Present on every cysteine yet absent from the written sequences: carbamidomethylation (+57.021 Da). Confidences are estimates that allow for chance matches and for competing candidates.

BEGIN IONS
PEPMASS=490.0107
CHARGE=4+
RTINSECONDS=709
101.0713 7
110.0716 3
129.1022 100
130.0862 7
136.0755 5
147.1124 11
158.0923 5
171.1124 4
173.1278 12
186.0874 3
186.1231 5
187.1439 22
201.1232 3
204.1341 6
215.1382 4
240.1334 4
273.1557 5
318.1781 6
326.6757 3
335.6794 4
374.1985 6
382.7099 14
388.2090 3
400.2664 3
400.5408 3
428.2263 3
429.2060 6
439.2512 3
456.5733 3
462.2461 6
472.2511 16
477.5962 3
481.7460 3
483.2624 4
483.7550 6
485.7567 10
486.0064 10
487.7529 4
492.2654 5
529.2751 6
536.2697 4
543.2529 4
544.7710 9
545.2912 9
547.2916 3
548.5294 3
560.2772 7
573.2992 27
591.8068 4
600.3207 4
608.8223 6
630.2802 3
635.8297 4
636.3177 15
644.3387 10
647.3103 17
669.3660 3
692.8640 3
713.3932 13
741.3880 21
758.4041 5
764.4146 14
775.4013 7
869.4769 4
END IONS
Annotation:
147.1124 y1
204.1341 y2
318.1781 y3
560.2772 y5
647.3103 y6
775.4013 y7
388.2090 y7 2+
487.7529 y9 2+
544.7710 y10 2+
608.8223 y11 2+
644.3387 y12 2+
692.8640 y13 2+
462.2461 y13 3+
201.1232 b2
472.2511 b4
573.2992 b5
335.6794 b6 2+
741.3880 b7
869.4769 b8
492.2654 b9 2+
591.8068 b11 2+
547.2916 b15 3+
129.1022 y1-H2O
130.0862 y1-NH3
186.1231 y2-H2O
428.2263 y4-H2O
429.2060 y4-NH3
543.2529 y5-NH3
630.2802 y6-NH3
635.8297 y12-NH3 2+
326.6757 b6-H2O 2+
483.2624 b9-H2O 2+
483.7550 b9-NH3 2+
173.1278 a2
713.3932 a7
485.7567 precursor-NH3 4+
158.0923 internal-NA-CO
186.0874 internal-NA
101.0713 immonium Q
486.0064 precursor-NH3 4+ iso1
Leading candidate: SIRDTPAKNAQKSNQNGK (prob. 99%)
PTMs: none; Chemical formula: C79H137N29O29; Theoretical neutral mass: 1956.0137 Da; Bond coverage: 13 of 17; Protein's organism: Homo sapiens; Residues the ladder does not order: S1-I2, R3-D4, A10-Q11, N14-Q15

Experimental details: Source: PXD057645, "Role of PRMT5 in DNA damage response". The origin of the sample is Homo sapiens. Digestion was done with trypsin. Data were collected with HCD fragmentation on Orbitrap Exploris 240.